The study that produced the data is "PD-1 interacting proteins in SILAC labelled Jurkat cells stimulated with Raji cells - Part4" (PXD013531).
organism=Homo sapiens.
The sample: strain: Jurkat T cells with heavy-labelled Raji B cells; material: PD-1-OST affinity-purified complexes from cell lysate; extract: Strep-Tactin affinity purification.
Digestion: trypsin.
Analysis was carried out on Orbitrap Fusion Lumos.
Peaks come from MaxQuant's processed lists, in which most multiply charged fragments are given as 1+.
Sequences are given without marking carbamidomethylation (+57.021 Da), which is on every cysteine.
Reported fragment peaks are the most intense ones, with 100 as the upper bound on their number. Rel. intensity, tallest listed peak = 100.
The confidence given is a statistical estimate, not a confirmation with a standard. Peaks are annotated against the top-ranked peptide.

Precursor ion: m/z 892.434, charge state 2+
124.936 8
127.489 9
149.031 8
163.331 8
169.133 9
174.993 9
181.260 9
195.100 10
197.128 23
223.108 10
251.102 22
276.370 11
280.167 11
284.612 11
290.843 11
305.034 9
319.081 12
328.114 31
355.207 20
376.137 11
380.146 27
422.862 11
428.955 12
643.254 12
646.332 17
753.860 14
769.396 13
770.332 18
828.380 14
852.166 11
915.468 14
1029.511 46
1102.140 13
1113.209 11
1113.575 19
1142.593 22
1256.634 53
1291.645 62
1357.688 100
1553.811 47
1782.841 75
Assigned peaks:
* 355.207 = y3 +AEK[Label:13C(6)15N(2)]
* 915.468 = y8
* 1029.511 = y9 +N
* 1142.593 = y10 +L
* 1256.634 = y11 +N
* 1357.688 = y12 +T
* 1553.811 = y14 +PV
* 328.114 = b3 +DDP
Sequence: DDPVTNLNNAFEVAEK[Label:13C(6)15N(2)]
Confidence in the match: very strong, 99%
Also possible: none close
PTMs: a heavy SILAC label on K16
Formula: C70[13C]6H118N18[15N]2O29
Intensity explained: 39%
Bonds covered: 8 of 15
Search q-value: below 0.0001
Protein: Alpha-actinin-4 (ACTN4, O43707)
Position in protein: 218-233
Stretches of unproven order: N9-V13, A14-K16